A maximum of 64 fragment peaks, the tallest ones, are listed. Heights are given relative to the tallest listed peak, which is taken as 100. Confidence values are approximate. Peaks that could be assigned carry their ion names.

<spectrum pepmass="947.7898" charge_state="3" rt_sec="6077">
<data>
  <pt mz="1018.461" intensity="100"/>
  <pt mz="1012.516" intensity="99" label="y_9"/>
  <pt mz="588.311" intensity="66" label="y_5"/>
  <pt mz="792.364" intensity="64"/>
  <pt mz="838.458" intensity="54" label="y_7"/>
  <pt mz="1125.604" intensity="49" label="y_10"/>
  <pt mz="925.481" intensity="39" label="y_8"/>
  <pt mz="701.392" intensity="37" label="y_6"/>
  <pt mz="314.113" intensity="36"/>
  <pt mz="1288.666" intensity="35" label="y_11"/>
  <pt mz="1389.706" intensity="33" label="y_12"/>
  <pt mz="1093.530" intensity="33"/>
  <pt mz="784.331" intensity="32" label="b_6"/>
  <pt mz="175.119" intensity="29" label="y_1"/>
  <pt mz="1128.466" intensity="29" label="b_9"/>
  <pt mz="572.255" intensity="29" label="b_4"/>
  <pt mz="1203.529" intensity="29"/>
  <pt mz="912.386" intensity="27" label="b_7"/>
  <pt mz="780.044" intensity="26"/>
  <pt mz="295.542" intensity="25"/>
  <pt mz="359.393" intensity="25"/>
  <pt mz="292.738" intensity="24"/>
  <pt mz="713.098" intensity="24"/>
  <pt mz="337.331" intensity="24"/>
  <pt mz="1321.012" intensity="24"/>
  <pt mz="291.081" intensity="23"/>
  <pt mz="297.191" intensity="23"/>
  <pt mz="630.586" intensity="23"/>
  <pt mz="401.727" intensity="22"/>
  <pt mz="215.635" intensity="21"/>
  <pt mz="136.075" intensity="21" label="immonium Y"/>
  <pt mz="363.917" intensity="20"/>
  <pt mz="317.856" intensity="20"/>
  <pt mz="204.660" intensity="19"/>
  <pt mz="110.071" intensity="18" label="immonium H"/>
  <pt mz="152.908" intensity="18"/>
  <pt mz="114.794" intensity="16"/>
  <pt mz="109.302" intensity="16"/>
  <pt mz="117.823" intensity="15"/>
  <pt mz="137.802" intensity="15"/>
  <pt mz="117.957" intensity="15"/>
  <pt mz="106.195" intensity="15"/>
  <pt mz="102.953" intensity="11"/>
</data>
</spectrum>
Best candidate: NWRDPDQTDGPGLTYLSSHIANVER
How sure: confident, 99%
Chemical formula: C122H185N37O42; Theoretical neutral mass: 2840.3478 Da; Mass error: -0.1 ppm; Share of listed intensity explained: 45%; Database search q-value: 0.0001; Organism: Felis catus; Order not fixed by the main ion series: N1-D4, P5-D6, T8-D9, G10-L13, A21-E24

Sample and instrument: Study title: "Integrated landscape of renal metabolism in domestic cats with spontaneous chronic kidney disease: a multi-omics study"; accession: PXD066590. The sample comes from Felis catus. Sample details: material: kidney medulla. Proteolysis: trypsin. The instrument used was Orbitrap Fusion Lumos.